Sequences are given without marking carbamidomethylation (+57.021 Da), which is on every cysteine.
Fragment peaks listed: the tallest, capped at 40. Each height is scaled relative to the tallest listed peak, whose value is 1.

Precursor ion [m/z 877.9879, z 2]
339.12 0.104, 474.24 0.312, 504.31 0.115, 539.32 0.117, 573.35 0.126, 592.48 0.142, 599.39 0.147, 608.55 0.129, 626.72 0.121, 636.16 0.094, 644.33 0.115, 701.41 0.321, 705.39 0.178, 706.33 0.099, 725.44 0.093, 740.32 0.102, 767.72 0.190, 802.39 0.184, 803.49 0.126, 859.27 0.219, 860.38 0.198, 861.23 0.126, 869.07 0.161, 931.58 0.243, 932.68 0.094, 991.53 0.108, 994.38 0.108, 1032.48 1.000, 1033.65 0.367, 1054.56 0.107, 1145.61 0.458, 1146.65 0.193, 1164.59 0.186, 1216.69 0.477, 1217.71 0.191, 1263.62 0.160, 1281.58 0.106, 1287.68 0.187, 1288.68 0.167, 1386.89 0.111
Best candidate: IGTPVAAITETGAVELGR 0.99
Modifications: none | Formula: C76H131N21O26 | Theoretical neutral mass: 1753.9574 Da | Cleavages seen: 11 of 17 | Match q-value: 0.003 | Source protein: Eukaryotic translation initiation factor 5B (CHLRE_02g078100v5, A0A2K3E0D8) | Organism: Chlamydomonas reinhardtii | Precursor neutral mass: 1753.961 Da | Order not shown by the fragments: I1-P4, E15-R18
What each peak is: y4 474.24, y5 573.35, y6 644.33, y7 701.41, y8 802.39, y9 931.58, y10 1032.48, y11 1145.61, y12 1216.69, y13 1287.68, y14 1386.89, b6 539.32, b11 1054.56, b14 1281.58, b7-H2O 592.48, b8-H2O 705.39, b13-H2O 1164.59, b14-H2O 1263.62, prec-H2O++ 869.07, b8-H2O M+1 706.33, y9 M+1 932.68, y10 M+1 1033.65, y11 M+1 1146.65, y12 M+1 1217.71, y13 M+1 1288.68

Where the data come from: Material from Chlamydomonas reinhardtii was analysed. Peptides were generated by digestion with trypsin. The instrument was LTQ Orbitrap, and the fragmentation method was CID. Low-resolution MS/MS; allow 0.5 m/z on fragment masses.